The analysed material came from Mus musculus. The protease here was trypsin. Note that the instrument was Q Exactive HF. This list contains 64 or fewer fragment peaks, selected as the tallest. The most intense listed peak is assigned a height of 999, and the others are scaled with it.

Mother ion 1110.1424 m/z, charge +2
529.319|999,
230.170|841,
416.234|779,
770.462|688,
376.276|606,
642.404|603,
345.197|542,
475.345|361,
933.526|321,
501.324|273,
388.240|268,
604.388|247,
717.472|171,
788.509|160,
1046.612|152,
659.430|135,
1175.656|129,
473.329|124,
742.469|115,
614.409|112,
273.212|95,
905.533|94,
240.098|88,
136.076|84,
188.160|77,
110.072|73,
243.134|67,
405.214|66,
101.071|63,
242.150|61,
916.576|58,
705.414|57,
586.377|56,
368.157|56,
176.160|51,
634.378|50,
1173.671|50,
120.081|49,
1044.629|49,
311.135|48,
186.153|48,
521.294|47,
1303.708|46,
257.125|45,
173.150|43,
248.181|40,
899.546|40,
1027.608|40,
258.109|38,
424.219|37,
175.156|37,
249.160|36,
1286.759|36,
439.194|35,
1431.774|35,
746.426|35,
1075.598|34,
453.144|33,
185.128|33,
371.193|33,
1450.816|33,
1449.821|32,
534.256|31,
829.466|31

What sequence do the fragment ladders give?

The neutral mass calculated from the precursor m/z 1110.1424 and charge 2+ is 2218.270 Da.

y series, read from the C-terminus, beginning at water plus a proton (19.018):
y1 376.276: +357.258 = K(+229.16)
y2 475.345: +99.069 = V
y3 604.388: +129.043 = E
y4 717.472: +113.084 = L/I
y5 788.509: +71.037 = A
y6 916.576: +128.067 = Q
y7 1044.629: +128.053 = Q
y8 1173.671: +129.042 = E
y9 1286.759: +113.088 = L/I
y10 1449.821: +163.062 = Y
Gap from the last y ion to MH+: 769.46 = a gap, not read here

The b ladder begins at 1.007 (a proton) and is read from the N-terminus:
b1 345.197: +344.190 = D with the terminal +229.16
b2 416.234: +71.037 = A
b3 529.319: +113.085 = L/I
b4 642.404: +113.085 = L/I
b5 770.462: +128.058 = Q
b6 933.526: +163.064 = Y
b7 1046.612: +113.086 = L/I
b8 1175.656: +129.044 = E
b9 1303.708: +128.052 = Q
b10 1431.774: +128.066 = Q

Calculated mass 2218.261 Da; matched peptide [+229.1629]-DALLQYLEQQALEVK[+229.1629]. The mass differences alone cannot distinguish L from I.

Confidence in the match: 0.99
Annotated peaks: 101.071: Q immonium, 136.076: Y immonium, 185.128: internal AL, 230.170: cleaved tag, 240.098: internal EQ-H2O, 242.150: internal LQ, 243.134: internal LE, 257.125: internal QQ, 258.109: internal EQ, 345.197: b1+, 371.193: internal LEQ, 376.276: y1+, 388.240: a2+, 405.214: internal LQY, 416.234: b2+, 475.345: y2+, 501.324: a3+, 529.319: b3+, 534.256: internal QYLE, 586.377: y3-H2O+, 604.388: y3+, 614.409: a4+, 642.404: b4+, 717.472: y4+, 742.469: a5+, 770.462: b5+, 788.509: y5+, 899.546: y6-NH3+, 905.533: a6+, 916.576: y6+, 933.526: b6+, 1027.608: y7-NH3+, 1044.629: y7+, 1046.612: b7+, 1173.671: y8+, 1175.656: b8+, 1286.759: y9+, 1303.708: b9+, 1431.774: b10+, 1449.821: y10+, 1450.816: y10+ 13C